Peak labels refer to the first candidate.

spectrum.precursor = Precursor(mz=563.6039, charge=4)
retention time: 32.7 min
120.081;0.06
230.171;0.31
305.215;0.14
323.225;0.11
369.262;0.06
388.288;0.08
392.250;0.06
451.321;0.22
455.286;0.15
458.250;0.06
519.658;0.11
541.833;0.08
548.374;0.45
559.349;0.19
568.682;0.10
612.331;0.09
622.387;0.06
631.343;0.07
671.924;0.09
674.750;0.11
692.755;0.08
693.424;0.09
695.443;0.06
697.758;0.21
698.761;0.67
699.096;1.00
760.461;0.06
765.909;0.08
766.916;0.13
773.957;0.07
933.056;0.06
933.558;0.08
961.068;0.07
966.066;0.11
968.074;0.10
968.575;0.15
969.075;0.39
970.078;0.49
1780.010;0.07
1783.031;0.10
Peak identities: 451.32 y1 +K[TMTpro], 548.37 y2 +P, 695.44 y3 +F, 671.92 y6^2 +K[TMTpro]TN, 369.26 b1^2 +[TMTpro]-K[TMTpro], 455.29 b3^2 +GD, 519.66 b6^3 +K[TMTpro]TN, 568.68 b7^3 +F, 559.35 parent-NH3^4, 120.08 F immonium, 305.22 intact tag
Shortlist:
  [TMTpro]-K[TMTpro]GDK[TMTpro]TNFPK[TMTpro] [0.99]
PTMs: a TMTpro tag on the N-terminus, a TMTpro tag on K1, a TMTpro tag on K4 and a TMTpro tag on K9 | Elemental formula: C78[13C]28H175N17[15N]8O26 | Monoisotopic mass: 2250.3842 Da | Mass error: +1.0 ppm | Share of listed intensity explained: 24% | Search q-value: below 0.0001 | Species: Mus musculus | Precursor neutral mass: 2250.386 Da | Stretches of unproven order: G2-D3, K4-N6

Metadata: Organism: Mus musculus. Recorded for this sample: material: heart. The digestion used trypsin. Fragmentation was carried out by HCD, with Orbitrap Fusion Lumos as the instrument.